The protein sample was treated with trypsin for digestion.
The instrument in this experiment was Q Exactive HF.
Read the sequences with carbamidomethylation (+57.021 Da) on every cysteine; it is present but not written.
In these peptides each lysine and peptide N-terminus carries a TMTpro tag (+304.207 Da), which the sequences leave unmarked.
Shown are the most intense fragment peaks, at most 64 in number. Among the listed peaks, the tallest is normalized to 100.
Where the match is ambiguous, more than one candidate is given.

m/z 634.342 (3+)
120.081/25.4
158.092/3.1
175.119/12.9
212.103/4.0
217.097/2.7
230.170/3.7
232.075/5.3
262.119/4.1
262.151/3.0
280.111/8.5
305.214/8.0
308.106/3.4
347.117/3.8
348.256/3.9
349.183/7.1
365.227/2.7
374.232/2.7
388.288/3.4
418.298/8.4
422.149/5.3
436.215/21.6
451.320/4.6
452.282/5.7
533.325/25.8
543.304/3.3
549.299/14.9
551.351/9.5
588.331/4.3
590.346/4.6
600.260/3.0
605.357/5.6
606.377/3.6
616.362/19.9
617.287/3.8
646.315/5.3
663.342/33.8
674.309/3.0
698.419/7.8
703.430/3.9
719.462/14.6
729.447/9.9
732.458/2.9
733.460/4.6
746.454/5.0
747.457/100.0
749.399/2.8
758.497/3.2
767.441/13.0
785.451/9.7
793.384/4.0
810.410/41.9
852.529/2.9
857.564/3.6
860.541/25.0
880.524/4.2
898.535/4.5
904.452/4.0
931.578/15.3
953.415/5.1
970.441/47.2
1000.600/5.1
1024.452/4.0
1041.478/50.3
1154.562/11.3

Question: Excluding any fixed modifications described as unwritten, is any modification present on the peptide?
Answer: Negative.

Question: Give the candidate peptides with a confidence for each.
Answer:
1. LDTLLACFNLSSSR [0.99]

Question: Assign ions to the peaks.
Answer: 120.081 -> F immonium, 158.092 -> y1-NH3, 175.119 -> y1, 232.075 -> internal-AC, 262.119 -> internal-FN, 262.151 -> y2, 280.111 -> internal-CF-CO, 305.214 -> whole tag, 308.106 -> internal-CF, 349.183 -> y3, 418.298 -> b1, 422.149 -> internal-CFN, 436.215 -> y4, 533.325 -> b2, 549.299 -> y5, 606.377 -> a3, 616.362 -> b3-H2O, 646.315 -> y6-NH3, 663.342 -> y6, 719.462 -> a4, 729.447 -> b4-H2O, 747.457 -> b4, 793.384 -> y7-NH3, 810.410 -> y7, 860.541 -> b5, 931.578 -> b6, 953.415 -> y8-NH3, 970.441 -> y8, 1024.452 -> y9-NH3, 1041.478 -> y9, 1154.562 -> y10

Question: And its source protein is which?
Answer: Constitutive coactivator of peroxisome proliferator-activated receptor gamma (Fam120b, A0A0G2K8J8), residues 571 to 584 (not unique: other genes encoding it, 1).

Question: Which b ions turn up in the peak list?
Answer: b1, b2, b4, b5 and b6.

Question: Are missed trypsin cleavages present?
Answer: It has none.